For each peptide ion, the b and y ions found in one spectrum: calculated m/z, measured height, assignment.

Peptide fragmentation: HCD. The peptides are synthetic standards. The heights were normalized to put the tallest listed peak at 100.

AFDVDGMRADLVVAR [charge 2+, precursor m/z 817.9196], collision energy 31
1) 175.119 ... 37 <y1>
2) 334.140 ... 8 <b3>
3) 450.275 ... 5 <y8++>
4) 544.306 ... 100 <y10++>
5) 557.377 ... 15 <y5>
6) 601.819 ... 10 <y11++>
7) 651.353 ... 40 <y12++>
8) 672.404 ... 4 <y6>
9) 708.867 ... 5 <y13++>
10) 743.441 ... 4 <y7>
11) 1078.462 ... 12 <b10>
12) 1191.546 ... 5 <b11>
13) 1290.615 ... 4 <b12>
14) 1460.720 ... 6 <b14>

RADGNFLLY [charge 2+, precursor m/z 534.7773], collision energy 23
1) 182.081 ... 36 <y1>
2) 295.165 ... 30 <y2>
3) 331.156 ... 10 <b6++>
4) 343.172 ... 1 <b3>
5) 387.698 ... 39 <b7++>
6) 408.249 ... 1 <y3>
7) 444.240 ... 14 <b8++>
8) 514.237 ... 4 <b5>
9) 661.305 ... 39 <b6>
10) 774.389 ... 100 <b7>
11) 887.473 ... 53 <b8>

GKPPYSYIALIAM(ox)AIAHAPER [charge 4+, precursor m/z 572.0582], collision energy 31
1) 175.119 ... 30 <y1>
2) 186.124 ... 31 <b2>
3) 399.213 ... 17 <y11+++>
4) 401.214 ... 48 <y3>
5) 432.738 ... 19 <y8++>
6) 472.251 ... 29 <y4>
7) 506.256 ... 40 <y9++>
8) 541.774 ... 100 <y10++>
9) 543.293 ... 14 <b5>
10) 598.316 ... 88 <y11++>
11) 609.310 ... 43 <y5>
12) 630.325 ... 13 <b6>
13) 654.858 ... 47 <y12++>
14) 661.357 ... 15 <b19+++>
15) 680.347 ... 70 <y6>
16) 690.377 ... 71 <y13++>
17) 793.388 ... 81 <b7>
18) 864.469 ... 42 <y8>
19) 906.472 ... 27 <b8>
20) 977.509 ... 35 <b9>
21) 1090.593 ... 22 <b10>

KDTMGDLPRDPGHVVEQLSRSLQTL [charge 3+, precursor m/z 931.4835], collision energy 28
1) 132.102 ... 16 <y1>
2) 233.150 ... 75 <y2>
3) 244.129 ... 39 <b2>
4) 345.177 ... 32 <b3>
5) 565.269 ... 23 <b10++>
6) 648.266 ... 30 <b6>
7) 710.836 ... 53 <b13++>
8) 760.370 ... 82 <b14++>
9) 804.457 ... 31 <y7>
10) 809.904 ... 63 <b15++>
11) 832.460 ... 100 <y15++>
12) 874.425 ... 38 <b16++>
13) 1016.550 ... 27 <y18++>
14) 1073.092 ... 38 <y19++>
15) 1129.531 ... 94 <b10>
16) 1174.643 ... 46 <y10>
17) 1273.711 ... 46 <y11>
18) 1280.651 ... 26 <b23++>

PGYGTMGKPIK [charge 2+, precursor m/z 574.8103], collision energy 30
1) 147.113 ... 45 <y1>
2) 155.081 ... 88 <b2>
3) 260.197 ... 10 <y2>
4) 318.145 ... 38 <b3>
5) 357.250 ... 65 <y3>
6) 375.166 ... 16 <b4>
7) 416.241 ... 4 <y8++>
8) 445.215 ... 10 <b9++>
9) 476.214 ... 10 <b5>
10) 485.345 ... 9 <y4>
11) 497.773 ... 26 <y9++>
12) 501.758 ... 14 <b10++>
13) 526.284 ... 33 <y10++>
14) 542.366 ... 26 <y5>
15) 607.254 ... 6 <b6>
16) 673.407 ... 31 <y6>
17) 774.454 ... 29 <y7>
18) 792.371 ... 43 <b8>
19) 831.476 ... 90 <y8>
20) 889.424 ... 4 <b9>
21) 994.539 ... 60 <y9>
22) 1002.508 ... 32 <b10>
23) 1051.560 ... 100 <y10>

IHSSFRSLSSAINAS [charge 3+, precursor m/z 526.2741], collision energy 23
1) 106.050 ... 17 <y1>
2) 177.087 ... 16 <y2>
3) 251.150 ... 8 <b2>
4) 291.130 ... 5 <y3>
5) 338.182 ... 2 <b3>
6) 404.214 ... 1 <y4>
7) 464.754 ... 2 <b8++>
8) 503.270 ... 2 <y10++>
9) 508.270 ... 11 <b9++>
10) 551.786 ... 4 <b10++>
11) 572.283 ... 2 <b5>
12) 587.304 ... 76 <b11++>
13) 643.846 ... 51 <b12++>
14) 700.868 ... 100 <b13++>
15) 736.386 ... 24 <b14++>
16) 1173.601 ... 3 <b11>

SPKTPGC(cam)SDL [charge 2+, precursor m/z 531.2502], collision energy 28
1) 132.102 ... 40 <y1>
2) 185.092 ... 22 <b2>
3) 247.129 ... 54 <y2>
4) 284.658 ... 2 <b6++>
5) 313.187 ... 20 <b3>
6) 334.161 ... 18 <y3>
7) 364.673 ... 24 <b7++>
8) 408.189 ... 11 <b8++>
9) 414.235 ... 60 <b4>
10) 465.703 ... 100 <b9++>
11) 487.734 ... 52 <y9++>
12) 494.192 ... 5 <y4>
13) 511.287 ... 5 <b5>
14) 551.213 ... 3 <y5>
15) 568.309 ... 18 <b6>
16) 648.266 ... 57 <y6>
17) 728.340 ... 42 <b7>
18) 749.313 ... 16 <y7>
19) 815.372 ... 35 <b8>
20) 877.408 ... 31 <y8>
21) 930.399 ... 65 <b9>
22) 974.461 ... 3 <y9>

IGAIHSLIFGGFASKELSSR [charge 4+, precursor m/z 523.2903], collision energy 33
1) 171.113 ... 14 <b2>
2) 175.119 ... 13 <y1>
3) 242.150 ... 3 <b3>
4) 246.650 ... 3 <b5++>
5) 262.151 ... 3 <y2>
6) 290.166 ... 10 <b6++>
7) 349.183 ... 19 <y3>
8) 360.206 ... 10 <y6++>
9) 403.722 ... 18 <y7++>
10) 439.241 ... 28 <y8++>
11) 462.267 ... 34 <y4>
12) 492.293 ... 3 <b5>
13) 512.775 ... 19 <y9++>
14) 541.285 ... 25 <y10++>
15) 569.796 ... 96 <y11++>
16) 579.309 ... 87 <y16+++>
17) 591.310 ... 61 <y5>
18) 617.004 ... 9 <y17+++>
19) 640.683 ... 4 <y18+++>
20) 643.330 ... 100 <y12++>
21) 659.690 ... 67 <y19+++>
22) 692.409 ... 53 <b7>
23) 699.872 ... 37 <y13++>
24) 719.405 ... 29 <y6>
25) 756.414 ... 19 <y14++>
26) 799.930 ... 48 <y15++>
27) 805.493 ... 13 <b8>
28) 806.437 ... 62 <y7>
29) 868.460 ... 20 <y16++>
30) 877.474 ... 39 <y8>
31) 1024.542 ... 4 <y9>
32) 1066.604 ... 3 <b11>
33) 1081.564 ... 7 <y10>
34) 1138.585 ... 21 <y11>
35) 1285.654 ... 15 <y12>

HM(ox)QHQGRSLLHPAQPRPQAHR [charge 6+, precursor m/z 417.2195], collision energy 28
1) 175.119 ... 22 <y1>
2) 275.613 ... 3 <b4++>
3) 285.102 ... 5 <b2>
4) 287.832 ... 3 <y7+++>
5) 312.178 ... 5 <y2>
6) 364.510 ... 5 <b9+++>
7) 382.717 ... 5 <y6++>
8) 383.215 ... 4 <y3>
9) 386.548 ... 100 <y10+++>
10) 402.205 ... 14 <b10+++>
11) 431.244 ... 92 <y7++>
12) 432.234 ... 11 <y11+++>
13) 447.891 ... 25 <b11+++>
14) 489.720 ... 6 <b8++>
15) 495.273 ... 85 <y8++>
16) 503.921 ... 4 <b13+++>
17) 530.792 ... 90 <y9++>
18) 546.262 ... 31 <b9++>
19) 579.318 ... 40 <y10++>
20) 602.804 ... 78 <b10++>
21) 608.326 ... 10 <y5>
22) 671.333 ... 5 <b11++>